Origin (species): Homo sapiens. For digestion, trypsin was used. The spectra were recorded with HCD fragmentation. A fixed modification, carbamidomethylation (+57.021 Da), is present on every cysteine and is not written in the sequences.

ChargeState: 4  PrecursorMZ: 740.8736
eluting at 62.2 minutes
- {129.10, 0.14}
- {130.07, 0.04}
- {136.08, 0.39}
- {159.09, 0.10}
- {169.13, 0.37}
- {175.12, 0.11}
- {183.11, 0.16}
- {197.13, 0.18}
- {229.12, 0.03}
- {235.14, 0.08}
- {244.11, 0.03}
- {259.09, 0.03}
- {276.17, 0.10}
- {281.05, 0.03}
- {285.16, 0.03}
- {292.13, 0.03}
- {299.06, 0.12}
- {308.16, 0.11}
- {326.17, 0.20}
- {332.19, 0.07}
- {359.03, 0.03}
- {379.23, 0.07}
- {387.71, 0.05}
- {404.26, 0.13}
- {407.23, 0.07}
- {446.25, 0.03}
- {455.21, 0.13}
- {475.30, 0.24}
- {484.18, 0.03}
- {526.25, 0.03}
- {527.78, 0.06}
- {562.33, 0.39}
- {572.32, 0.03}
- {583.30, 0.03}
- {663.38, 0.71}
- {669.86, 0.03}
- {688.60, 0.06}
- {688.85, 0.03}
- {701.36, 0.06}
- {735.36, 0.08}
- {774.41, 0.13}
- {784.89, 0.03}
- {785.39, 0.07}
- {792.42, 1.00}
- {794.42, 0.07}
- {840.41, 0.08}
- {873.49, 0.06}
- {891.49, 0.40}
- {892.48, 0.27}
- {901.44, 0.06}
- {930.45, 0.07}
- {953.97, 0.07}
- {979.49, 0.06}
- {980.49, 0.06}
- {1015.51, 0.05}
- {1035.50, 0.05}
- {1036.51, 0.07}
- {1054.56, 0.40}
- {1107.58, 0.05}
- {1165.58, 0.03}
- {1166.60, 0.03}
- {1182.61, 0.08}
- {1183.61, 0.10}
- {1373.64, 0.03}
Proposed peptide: [Gln->pyro-Glu]-QVPVEEARSKAEEWGVQYVETSAKTR
How sure: very high, 99%
Next best: none found
Molecular formula: C129H202N36O44; Source protein: Ras-related protein Ral-B (RALB, P11234); Location: 137-162; Observed mass: 2959.465 Da; Order taken from the database: Q1-P3, E5-S9, A11-W14
Labelled peaks: Y immonium at 136.08; W immonium at 159.09; internal-VP-CO at 169.13; y1 at 175.12; a2 at 183.11; internal-VP at 197.13; internal-VE at 229.12; internal-WG at 244.11; internal-EE at 259.09; y2 at 276.17; internal-GVQ at 285.16; internal-QY at 292.13; b3 at 308.16; internal-PVE at 326.17; y6^2 at 332.19; a4 at 379.23; y7-H2O^2 at 387.71; y3 at 404.26; b4 at 407.23; y8^2 at 446.25; internal-PVEE at 455.21; y4 at 475.30; internal-PVEEA at 526.25; y9^2 at 527.78; y5 at 562.33; y10-NH3^2 at 583.30; y6 at 663.38; y12^2 at 669.86; y7-H2O at 774.41; y7 at 792.42; b15^2 at 840.41; y8-H2O at 873.49; y8 at 891.49; b17^2 at 953.97; b9 at 979.49; b9+i at 980.49; b18^2 at 1035.50; y9 at 1054.56; b10 at 1107.58; y10-NH3 at 1165.58; y10 at 1182.61; y10+i at 1183.61